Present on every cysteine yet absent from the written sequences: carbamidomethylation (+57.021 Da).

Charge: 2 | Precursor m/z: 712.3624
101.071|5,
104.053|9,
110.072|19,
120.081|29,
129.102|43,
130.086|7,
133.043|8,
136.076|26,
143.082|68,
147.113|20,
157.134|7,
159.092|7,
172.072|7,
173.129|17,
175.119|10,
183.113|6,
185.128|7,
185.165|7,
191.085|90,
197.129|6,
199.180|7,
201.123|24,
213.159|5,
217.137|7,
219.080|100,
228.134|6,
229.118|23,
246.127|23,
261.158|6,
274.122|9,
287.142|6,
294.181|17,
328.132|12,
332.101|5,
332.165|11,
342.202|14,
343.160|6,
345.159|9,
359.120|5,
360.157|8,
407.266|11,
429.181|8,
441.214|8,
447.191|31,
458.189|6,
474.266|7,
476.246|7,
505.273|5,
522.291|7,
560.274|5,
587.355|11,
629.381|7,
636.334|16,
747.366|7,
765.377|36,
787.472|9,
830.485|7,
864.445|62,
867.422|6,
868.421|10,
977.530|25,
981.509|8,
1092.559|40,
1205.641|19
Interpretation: SMLDIVENDLFK [99%]
Modifications: none; Chemical formula: C63H102N14O21S; Error: +2.7 ppm; Backbone bonds with an ion: 10 of 11
Ion assignments:
101.071|5 (?),
104.053|9 (Imm-M),
110.072|19 (?),
120.081|29 (Imm-F),
129.102|43 (y1-H2O),
130.086|7 (y1-NH3),
133.043|8 (?),
136.076|26 (?),
143.082|68 (?),
147.113|20 (y1),
157.134|7 (?),
159.092|7 (?),
172.072|7 (?),
173.129|17 (?),
175.119|10 (?),
183.113|6 (?),
185.128|7 (?),
185.165|7 (int(IV-CO)),
191.085|90 (a2),
197.129|6 (?),
199.180|7 (?),
201.123|24 (int(LD-CO)),
213.159|5 (int(IV)),
217.137|7 (?),
219.080|100 (b2),
228.134|6 (?),
229.118|23 (int(LD)),
246.127|23 (?),
261.158|6 (int(LF)),
274.122|9 (?),
287.142|6 (?),
294.181|17 (y2),
328.132|12 (?),
332.101|5 (?),
332.165|11 (b3),
342.202|14 (int(LDI)),
343.160|6 (int(VEN)),
345.159|9 (?),
359.120|5 (int(END)),
360.157|8 (int(MLD)),
407.266|11 (y3),
429.181|8 (b4-H2O),
441.214|8 (?),
447.191|31 (b4),
458.189|6 (int(VEND)),
474.266|7 (?),
476.246|7 (?),
505.273|5 (?),
522.291|7 (y4),
560.274|5 (b5),
587.355|11 (?),
629.381|7 (?),
636.334|16 (y5),
747.366|7 (y6-H2O),
765.377|36 (y6),
787.472|9 (?),
830.485|7 (?),
864.445|62 (y7),
867.422|6 (?),
868.421|10 (?),
977.530|25 (y8),
981.509|8 (?),
1092.559|40 (y9),
1205.641|19 (y10)

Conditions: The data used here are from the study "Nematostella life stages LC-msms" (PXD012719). The sample under study is from Nematostella vectensis. Proteolysis was carried out with trypsin. Fragmentation: HCD; instrument: Q Exactive.